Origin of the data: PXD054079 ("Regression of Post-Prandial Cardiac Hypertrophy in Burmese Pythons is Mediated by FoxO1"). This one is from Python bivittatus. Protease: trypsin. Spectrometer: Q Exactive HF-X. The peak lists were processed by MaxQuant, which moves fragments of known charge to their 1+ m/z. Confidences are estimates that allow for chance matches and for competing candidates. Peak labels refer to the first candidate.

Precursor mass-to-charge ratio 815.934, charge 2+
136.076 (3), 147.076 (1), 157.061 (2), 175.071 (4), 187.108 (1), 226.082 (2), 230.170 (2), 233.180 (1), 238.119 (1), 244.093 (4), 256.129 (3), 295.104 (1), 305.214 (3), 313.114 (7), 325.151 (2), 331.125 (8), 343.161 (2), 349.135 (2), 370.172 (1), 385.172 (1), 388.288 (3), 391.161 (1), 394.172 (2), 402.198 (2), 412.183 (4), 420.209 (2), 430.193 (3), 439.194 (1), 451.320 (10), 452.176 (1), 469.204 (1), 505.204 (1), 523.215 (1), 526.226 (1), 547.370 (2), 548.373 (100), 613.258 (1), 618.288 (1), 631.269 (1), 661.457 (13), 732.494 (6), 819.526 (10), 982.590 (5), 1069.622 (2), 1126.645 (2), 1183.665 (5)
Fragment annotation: 451.320: y1 +K(tmtpro); 548.373: y2 +P; 661.457: y3 +L; 732.494: y4 +A; 819.526: y5 +S; 982.590: y6 +Y; 1069.622: y7 +S; 1126.645: y8 +G; 1183.665: y9 +G; 175.071: b2 +SS; 349.135: b4 +SS; 157.061: b2-H2O; 244.093: b3-H2O; 331.125: b4-H2O; 430.193: b5-H2O; 631.269: b8-H2O; 147.076: a2; 187.108: SV internal; 136.076: Y immonium; 305.214: intact tag
First choice: SSSSVGGSYSALPK(tmtpro) (confidence 0.99)
PTMs: a TMTpro tag on K14; Elemental formula: C64[13C]7H116N16[15N]2O25; Calculated monoisotopic mass: 1629.8535 Da; Explained intensity: 79%; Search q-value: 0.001; Observed mass: 1629.853 Da; Order not fixed by the main ion series: none